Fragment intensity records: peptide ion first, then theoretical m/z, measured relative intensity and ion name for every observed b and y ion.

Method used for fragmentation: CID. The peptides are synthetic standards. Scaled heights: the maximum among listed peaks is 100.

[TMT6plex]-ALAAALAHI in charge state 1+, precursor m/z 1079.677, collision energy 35
(414.291 4) [b2]
(485.328 9) [b3]
(556.366 16) [b4]
(595.356 1) [y6]
(627.403 36) [b5]
(666.393 2) [y7]
(740.487 56) [b6]
(779.477 3) [y8]
(811.524 100) [b7]
(948.583 50) [b8]

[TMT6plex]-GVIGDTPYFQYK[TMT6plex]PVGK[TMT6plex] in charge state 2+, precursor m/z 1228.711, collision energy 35
(376.276 3) [y1]
(386.260 7) [b2]
(433.297 10) [y2]
(499.344 18) [b3]
(556.366 2) [b4]
(629.418 39) [y4]
(671.393 100) [b5]
(712.937 2) [y8^2+]
(772.440 17) [b6]
(794.469 2) [y9^2+]
(869.493 4) [b7]
(893.519 48) [y11^2+]
(914.506 21) [b12^2+]
(951.032 6) [y12^2+]
(963.032 4) [b13^2+]
(979.543 6) [y13^2+]
(986.676 22) [y5]
(1012.567 13) [b14^2+]
(1032.556 7) [b8]
(1036.085 14) [y14^2+]
(1041.077 3) [b15^2+]
(1085.619 7) [y15^2+]
(1149.740 41) [y6]
(1179.625 20) [b9]
(1277.798 6) [y7]
(1307.683 18) [b10]
(1424.867 9) [y8]
(1470.747 8) [b11]
(1684.983 36) [y10]
(1786.030 89) [y11]
(1828.005 51) [b12]
(1901.057 1) [y12]
(1925.057 2) [b13]
(1958.079 16) [y13]

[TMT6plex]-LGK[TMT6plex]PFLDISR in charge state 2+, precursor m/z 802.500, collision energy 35
(262.151 4) [y2]
(343.254 17) [b1]
(375.235 60) [y3]
(400.276 3) [b2]
(490.262 5) [y4]
(501.331 6) [b5^2+]
(557.873 7) [b6^2+]
(602.866 3) [y8^2+]
(603.346 5) [y5]
(615.387 58) [b7^2+]
(631.377 15) [y9^2+]
(671.929 19) [b8^2+]
(715.445 24) [b9^2+]
(750.414 3) [y6]
(757.534 51) [b3]
(847.467 46) [y7]
(854.586 2) [b4]
(1001.655 4) [b5]
(1114.739 8) [b6]
(1204.725 3) [y8]
(1229.766 100) [b7]
(1261.747 24) [y9]
(1342.850 3) [b8]
(1429.882 8) [b9]

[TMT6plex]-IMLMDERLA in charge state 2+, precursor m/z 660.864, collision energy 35
(343.254 7) [b1]
(359.240 9) [y3]
(474.295 7) [b2]
(488.283 88) [y4]
(489.741 23) [y8^2+]
(559.799 19) [b7^2+]
(587.379 10) [b3]
(603.310 3) [y5]
(616.341 10) [b8^2+]
(718.419 8) [b4]
(734.350 3) [y6]
(833.446 100) [b5]
(847.434 4) [y7]
(962.489 6) [b6]
(978.475 10) [y8]

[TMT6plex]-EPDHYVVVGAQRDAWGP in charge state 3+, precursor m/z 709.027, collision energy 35
(354.679 6) [b4^2+]
(359.213 4) [b1]
(436.211 11) [b5^2+]
(485.745 18) [b6^2+]
(528.765 4) [y10^2+]
(535.279 37) [b7^2+]
(545.235 3) [y5]
(571.292 7) [b3]
(578.299 1) [y11^2+]
(584.814 11) [b8^2+]
(613.324 14) [b9^2+]
(627.833 2) [y12^2+]
(648.843 8) [b10^2+]
(701.337 2) [y6]
(777.894 1) [y14^2+]
(790.923 9) [b12^2+]
(829.395 5) [y7]
(848.436 7) [b13^2+]
(883.934 66) [y16^2+]
(900.432 4) [y8]
(957.454 18) [y9]
(970.483 1) [b6]
(976.994 100) [b15^2+]
(1005.505 32) [b16^2+]
(1056.522 6) [y10]
(1155.591 4) [y11]
(1254.659 1) [y12]

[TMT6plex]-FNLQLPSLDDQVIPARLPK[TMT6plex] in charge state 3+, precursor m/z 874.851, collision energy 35
(376.276 14) [y1]
(377.239 9) [b1]
(455.805 11) [y6^2+]
(473.328 17) [y2]
(491.282 12) [b2]
(512.347 6) [y7^2+]
(561.882 3) [y8^2+]
(586.413 9) [y3]
(604.366 14) [b3]
(625.911 100) [y9^2+]
(683.424 45) [y10^2+]
(732.424 47) [b4]
(740.938 8) [y11^2+]
(742.514 5) [y4]
(797.480 11) [y12^2+]
(813.551 3) [y5]
(840.996 17) [y13^2+]
(845.508 73) [b5]
(889.522 61) [y14^2+]
(910.604 44) [y6]
(942.561 2) [b6]
(946.064 31) [y15^2+]
(1010.094 9) [y16^2+]
(1019.070 6) [b16^2+]
(1023.688 16) [y7]
(1029.593 5) [b7]
(1066.636 20) [y17^2+]
(1075.612 6) [b17^2+]
(1122.756 8) [y8]
(1123.657 25) [y18^2+]
(1142.677 8) [b8]
(1250.815 5) [y9]
(1257.704 25) [b9]
(1365.842 3) [y10]
(1372.731 33) [b10]
(1480.869 3) [y11]
(1500.790 5) [b11]
(1593.953 2) [y12]
(1599.858 6) [b12]
(1712.942 8) [b13]
(1778.037 6) [y14]

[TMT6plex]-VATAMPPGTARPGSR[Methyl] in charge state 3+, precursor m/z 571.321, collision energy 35
(189.135 14) [y1]
(276.167 1) [y2]
(329.239 24) [b1]
(333.188 2) [y3]
(379.717 6) [y7^2+]
(400.276 16) [b2]
(408.228 3) [y8^2+]
(430.241 24) [y4]
(456.754 8) [y9^2+]
(501.323 30) [b3]
(505.281 63) [y10^2+]
(572.361 2) [b4]
(586.342 3) [y5]
(606.319 11) [y12^2+]
(641.861 19) [b11^2+]
(657.379 34) [y6]
(690.387 3) [b12^2+]
(692.362 100) [y14^2+]
(703.401 70) [b5]
(718.898 4) [b13^2+]
(758.427 2) [y7]
(762.414 27) [b14^2+]
(800.454 2) [b6]
(815.448 2) [y8]
(897.507 2) [b7]
(912.501 6) [y9]
(954.528 5) [b8]
(1009.554 6) [y10]
(1126.613 1) [b10]

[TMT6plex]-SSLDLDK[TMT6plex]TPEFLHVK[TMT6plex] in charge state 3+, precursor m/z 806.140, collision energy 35
(306.705 2) [y3^2+]
(317.202 2) [b1]
(376.276 25) [y1]
(404.234 3) [b2]
(436.781 1) [y5^2+]
(475.344 17) [y2]
(517.318 3) [b3]
(549.829 6) [y7^2+]
(600.353 4) [y8^2+]
(609.361 13) [b7^2+]
(612.403 23) [y3]
(632.345 54) [b4]
(659.885 32) [b8^2+]
(708.411 2) [b9^2+]
(725.487 10) [y4]
(745.429 5) [b5]
(772.932 21) [b10^2+]
(778.982 100) [y9^2+]
(836.495 3) [y10^2+]
(846.466 25) [b11^2+]
(860.456 55) [b6]
(872.556 13) [y5]
(893.037 53) [y11^2+]
(903.008 33) [b12^2+]
(950.551 10) [y12^2+]
(971.538 32) [b13^2+]
(1001.598 2) [y6]
(1007.093 4) [y13^2+]
(1021.072 10) [b14^2+]
(1050.609 8) [y14^2+]
(1098.651 26) [y7]
(1199.699 5) [y8]
(1217.714 2) [b7]
(1318.762 3) [b8]

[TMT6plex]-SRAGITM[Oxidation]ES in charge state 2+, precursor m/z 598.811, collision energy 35
(235.092 2) [y2]
(301.185 2) [b4^2+]
(317.202 2) [b1]
(357.727 3) [b5^2+]
(382.128 3) [y3]
(408.250 10) [b6^2+]
(440.713 2) [y8^2+]
(473.303 7) [b2]
(481.768 10) [b7^2+]
(483.176 7) [y4]
(546.289 100) [b8^2+]
(714.446 9) [b5]
(724.318 4) [y7]
(815.494 7) [b6]
(880.419 3) [y8]
(962.529 8) [b7]

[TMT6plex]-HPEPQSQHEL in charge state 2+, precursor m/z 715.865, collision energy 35
(367.229 24) [b1]
(398.203 15) [y3]
(453.238 1) [b6^2+]
(464.282 2) [b2]
(517.267 6) [b7^2+]
(526.262 2) [y4]
(532.754 1) [y9^2+]
(585.796 27) [b8^2+]
(593.324 32) [b3]
(613.294 5) [y5]
(650.318 100) [b9^2+]
(818.436 9) [b5]
(838.405 24) [y7]
(905.468 3) [b6]
(1033.526 23) [b7]
(1064.501 24) [y9]
(1170.585 1) [b8]